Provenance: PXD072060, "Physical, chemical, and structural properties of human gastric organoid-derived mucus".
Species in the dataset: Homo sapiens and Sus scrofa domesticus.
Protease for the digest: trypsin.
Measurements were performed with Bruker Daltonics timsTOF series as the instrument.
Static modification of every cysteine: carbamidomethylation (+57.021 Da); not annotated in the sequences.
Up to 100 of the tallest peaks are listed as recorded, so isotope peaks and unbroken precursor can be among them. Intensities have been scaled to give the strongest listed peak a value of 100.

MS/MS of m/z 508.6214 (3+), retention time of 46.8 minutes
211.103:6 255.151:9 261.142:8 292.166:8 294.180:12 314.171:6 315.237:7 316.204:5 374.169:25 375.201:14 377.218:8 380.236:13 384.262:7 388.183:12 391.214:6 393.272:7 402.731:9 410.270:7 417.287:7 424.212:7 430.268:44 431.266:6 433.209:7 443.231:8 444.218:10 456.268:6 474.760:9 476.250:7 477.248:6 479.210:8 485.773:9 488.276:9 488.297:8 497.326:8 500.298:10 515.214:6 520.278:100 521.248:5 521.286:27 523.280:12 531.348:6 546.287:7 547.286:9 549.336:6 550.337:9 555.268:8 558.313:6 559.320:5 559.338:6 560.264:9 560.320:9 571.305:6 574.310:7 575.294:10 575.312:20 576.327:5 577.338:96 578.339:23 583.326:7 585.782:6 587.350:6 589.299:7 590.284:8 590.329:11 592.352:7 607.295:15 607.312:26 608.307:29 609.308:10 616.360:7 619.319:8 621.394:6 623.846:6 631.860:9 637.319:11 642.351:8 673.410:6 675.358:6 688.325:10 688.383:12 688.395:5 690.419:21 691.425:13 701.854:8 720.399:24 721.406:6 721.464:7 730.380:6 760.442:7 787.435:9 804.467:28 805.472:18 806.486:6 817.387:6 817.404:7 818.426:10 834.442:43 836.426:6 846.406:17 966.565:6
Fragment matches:
294.180  y2
402.731  b7^2+
430.268  b4
520.278  y4
521.286  y4 isotope
560.320  b5-17
577.338  b5
578.339  b5 isotope
589.299  y5-18
590.284  y5-17
607.312  y5
690.419  b6
691.425  b6 isotope
720.399  y6
721.406  y6 isotope
787.435  b7-17
804.467  b7
805.472  b7 isotope
817.404  y7-17
834.442  y7
Proposed peptide: KTSIFINLSPEFK
Confidence: very high
Mass error: +1.9 ppm
Matched intensity: 44%
Backbone bonds with an ion: 7 of 12
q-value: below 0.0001
Taxon: Homo sapiens
Precursor neutral mass: 1522.842 Da